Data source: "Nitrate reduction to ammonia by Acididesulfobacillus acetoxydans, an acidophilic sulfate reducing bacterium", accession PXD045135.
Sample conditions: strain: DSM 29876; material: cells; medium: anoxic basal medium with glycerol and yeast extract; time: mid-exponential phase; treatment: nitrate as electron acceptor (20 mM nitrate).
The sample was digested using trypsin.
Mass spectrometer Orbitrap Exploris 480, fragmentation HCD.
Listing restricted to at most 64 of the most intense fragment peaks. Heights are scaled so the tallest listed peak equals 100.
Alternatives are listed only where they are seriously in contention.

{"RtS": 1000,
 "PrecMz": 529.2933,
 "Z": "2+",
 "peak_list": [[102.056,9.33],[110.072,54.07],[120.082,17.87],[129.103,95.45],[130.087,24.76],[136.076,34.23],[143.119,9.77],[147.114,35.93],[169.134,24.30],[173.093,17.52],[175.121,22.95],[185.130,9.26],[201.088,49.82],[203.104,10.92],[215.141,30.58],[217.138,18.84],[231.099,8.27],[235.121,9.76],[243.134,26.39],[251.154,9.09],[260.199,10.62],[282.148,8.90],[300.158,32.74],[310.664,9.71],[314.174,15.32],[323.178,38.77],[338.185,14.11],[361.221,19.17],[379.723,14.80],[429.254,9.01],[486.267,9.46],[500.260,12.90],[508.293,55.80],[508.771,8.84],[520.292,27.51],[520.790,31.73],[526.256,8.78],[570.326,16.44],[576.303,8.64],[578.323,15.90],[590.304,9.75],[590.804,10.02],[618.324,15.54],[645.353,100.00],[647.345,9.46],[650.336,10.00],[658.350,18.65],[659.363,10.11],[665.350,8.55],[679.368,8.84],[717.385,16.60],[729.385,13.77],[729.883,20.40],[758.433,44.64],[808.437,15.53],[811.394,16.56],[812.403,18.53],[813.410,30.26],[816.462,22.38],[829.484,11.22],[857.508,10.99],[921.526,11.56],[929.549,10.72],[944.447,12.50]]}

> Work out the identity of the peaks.
y1+ (175.121); y3+ (361.221); y4+ (508.293); y5+ (645.353); y5++ (323.178); y6+ (758.433); y6++ (379.723); y7+ (857.508); y7++ (429.254); b2+ (201.088); b3+ (300.158); y5-H2O++ (314.174); b3-H2O+ (282.148); b6-H2O+ (679.368); a1+ (102.056); a2+ (173.093); precursor-H2O++ (520.292); precursor-NH3++ (520.790); int IH (251.154); imm H (110.072); imm F (120.082)

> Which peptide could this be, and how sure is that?
EAVIHFVSR
Probability correct: 99%

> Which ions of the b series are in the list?
b2 and b3.